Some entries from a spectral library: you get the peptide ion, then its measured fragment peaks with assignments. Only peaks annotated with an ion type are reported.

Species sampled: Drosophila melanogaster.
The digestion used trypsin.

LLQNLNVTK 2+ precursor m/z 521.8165
129.103(26.8) [y1-H2O]
130.087(13.7) [y1-NH3]
147.113(33.7) [y1]
199.181(100.0) [a2]
201.124(6.3) [internal-VT]
227.177(23.5) [b2]
228.136(14.5) [internal-NL]
230.152(6.0) [y2-H2O]
242.151(9.8) [internal-LQ]
243.110(7.2) [internal-QN]
248.162(25.0) [y2]
342.179(9.8) [internal-NLN]
347.230(11.2) [y3]
356.196(7.0) [internal-LQN]
399.730(20.6) [y7-H2O^2]
400.223(7.8) [y7-NH3^2]
441.249(6.1) [internal-NLNV]
444.249(7.0) [y4-NH3]
461.274(22.5) [y4]
470.239(8.1) [internal-QNLN]
557.331(6.7) [y5-NH3]
574.359(15.8) [y5]
671.369(6.1) [y6-NH3]
679.375(6.0) [b6-NH3]
688.402(59.0) [y6]
798.448(14.7) [y7-H2O]
799.435(57.0) [y7-NH3]
816.461(67.4) [y7]
929.543(20.0) [y8]
Estimated probability: 0.99

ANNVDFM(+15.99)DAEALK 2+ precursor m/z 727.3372
129.105(16.3) [y1-H2O]
130.088(17.5) [y1-NH3]
147.115(34.2) [y1]
169.063(23.6) [b2-NH3]
186.090(100.0) [b2]
260.202(19.9) [y2]
283.108(33.1) [b3-NH3]
300.135(80.6) [b3]
329.153(14.0) [internal-NVD]
331.242(27.9) [y3]
371.210(16.2) [a4]
399.208(19.8) [b4]
460.285(20.2) [y4]
531.323(32.7) [y5]
646.352(31.2) [y6]
729.392(16.5) [y7-CH4SO]
793.384(27.0) [y7]
876.459(28.2) [y8-CH4SO]
940.461(33.6) [y8]
991.488(90.0) [y9-CH4SO]
1055.487(98.6) [y9]
1090.560(17.9) [y10-CH4SO]
1154.552(27.4) [y10]
Estimated probability: 0.99

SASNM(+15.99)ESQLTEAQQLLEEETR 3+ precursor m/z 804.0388
131.082(7.2) [a2]
159.077(9.5) [b2]
175.119(12.6) [y1]
200.104(12.5) [internal-AQ]
213.088(5.6) [internal-TE-H2O]
216.098(4.2) [internal-SQ]
231.098(14.0) [internal-TE]
257.126(9.0) [internal-QQ]
276.168(32.5) [y2]
277.086(4.7) [internal-M(+15.99)E]
302.136(7.0) [internal-TEA]
328.163(7.5) [internal-AQQ]
405.211(15.3) [y3]
478.163(6.1) [internal-SNM(+15.99)E]
500.261(5.5) [y8-H2O^2]
507.190(8.3) [b5]
534.254(38.3) [y4]
564.291(6.3) [y9-H2O^2]
618.223(4.7) [b6-H2O]
619.210(4.3) [b6-NH3]
636.233(9.5) [b6]
645.288(10.8) [y5-H2O]
663.298(67.8) [y5]
705.256(5.3) [b7-H2O]
723.268(5.0) [b7]
758.369(4.2) [y6-H2O]
759.361(4.8) [y6-NH3]
776.382(100.0) [y6]
833.316(9.0) [b8-H2O]
851.325(17.2) [b8]
889.466(71.9) [y7]
946.399(6.9) [b9-H2O]
947.389(6.5) [b9-NH3]
964.407(13.8) [b9]
999.511(9.5) [y8-H2O]
1000.503(20.0) [y8-NH3]
1017.526(46.9) [y8]
1047.447(8.6) [b10-H2O]
1065.461(4.4) [b10]
1127.572(4.7) [y9-H2O]
1128.560(16.5) [y9-NH3]
1145.585(25.3) [y9]
1176.491(5.2) [b11-H2O]
1194.502(4.2) [b11]
1216.622(18.8) [y10]
1345.662(9.7) [y11]
1446.713(7.0) [y12]
Estimated probability: 0.99

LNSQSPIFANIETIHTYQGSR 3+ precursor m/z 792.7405
110.071(11.1) [Imm-H]
120.081(16.1) [Imm-F]
136.076(10.5) [Imm-Y]
175.120(17.1) [y1]
183.150(36.9) [internal-PI-CO]
185.093(11.9) [internal-SP]
200.140(22.2) [a2]
202.083(11.0) [internal-NS]
211.108(21.4) [b2-NH3]
211.145(29.1) [internal-PI]
216.099(32.2) [internal-SQ]
228.135(61.9) [b2]
280.166(11.4) [internal-SPI-H2O]
285.121(9.3) [internal-SQS-H2O]
297.157(15.4) [b3-H2O]
298.178(12.0) [internal-SPI]
303.132(17.7) [internal-SQS]
315.168(31.9) [b3]
319.173(13.0) [y3]
332.195(10.1) [internal-IFA]
333.157(15.8) [internal-FAN]
358.214(25.7) [internal-PIF]
424.708(10.5) [y7^2]
425.214(10.5) [b4-H2O]
429.251(11.1) [internal-PIFA]
447.236(13.1) [y4]
530.259(9.3) [b5]
543.296(12.9) [internal-PIFAN]
610.296(25.4) [y5]
656.382(10.6) [internal-PIFANI]
709.857(14.8) [y12^2]
711.347(51.2) [y6]
745.377(23.2) [y13^2]
810.403(10.3) [y14-NH3^2]
818.912(44.6) [y14^2]
848.404(98.9) [y7]
915.470(11.7) [y16-NH3^2]
923.979(50.7) [y16^2]
958.987(9.1) [y17-NH3^2]
961.490(29.9) [y8]
967.496(18.8) [y17^2]
1062.537(57.0) [y9]
1173.574(9.5) [y10-H2O]
1174.559(9.7) [y10-NH3]
1191.579(100.0) [y10]
1304.661(28.8) [y11]
1418.709(48.1) [y12]
1489.743(46.2) [y13]
1636.808(34.4) [y14]
Estimated probability: 0.90

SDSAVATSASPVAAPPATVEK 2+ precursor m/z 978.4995
159.078(2.4) [internal-SA]
197.131(1.7) [internal-PV]
203.068(2.1) [b2]
240.137(2.4) [internal-AAP]
258.148(5.7) [y2-H2O]
266.153(2.3) [internal-APP]
272.091(6.1) [b3-H2O]
276.159(1.6) [y2]
290.102(4.6) [b3]
339.206(2.1) [internal-PVAA]
343.129(13.5) [b4-H2O]
361.140(12.4) [b4]
367.202(3.5) [internal-PPAT]
373.180(1.7) [internal-DSAV]
375.228(1.7) [y3]
442.199(4.6) [b5-H2O]
460.210(8.1) [b5]
466.273(4.7) [internal-PPATV]
476.278(4.7) [y4]
513.236(2.9) [b6-H2O]
531.248(4.4) [b6]
595.318(5.6) [internal-PPATVE]
614.292(4.6) [b7-H2O]
632.297(3.6) [b7]
644.371(6.3) [y6]
701.320(3.8) [b8-H2O]
723.414(7.2) [y7-H2O]
741.425(100.0) [y7]
772.359(4.6) [b9-H2O]
790.369(1.6) [b9]
812.462(15.6) [y8]
859.394(3.3) [b10-H2O]
877.398(2.1) [b10]
883.502(8.4) [y9]
982.570(2.5) [y10]
1061.612(1.8) [y11-H2O]
1079.626(34.4) [y11]
1166.661(18.6) [y12]
1197.588(1.6) [b14-H2O]
1237.701(8.1) [y13]
1324.735(9.8) [y14]
1425.786(8.3) [y15]
1478.813(1.8) [y16-H2O]
1496.821(7.7) [y16]
Estimated probability: 0.99

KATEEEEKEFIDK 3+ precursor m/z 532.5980
120.081(91.4) [Imm-F]
129.102(100.0) [y1-H2O]
130.086(31.7) [y1-NH3]
147.113(44.2) [y1]
200.139(11.1) [b2]
262.140(52.7) [y2]
326.173(11.9) [y5^2]
375.225(15.0) [y3]
522.294(19.1) [y4]
526.925(14.8) [parent-NH3^3]
527.259(20.8) [parent-NH3^3+i]
633.328(13.9) [y5-H2O]
651.336(29.9) [y5]
688.318(12.4) [b6]
698.830(19.5) [y11^2]
734.347(23.6) [y12^2]
779.430(15.2) [y6]
Estimated probability: 0.99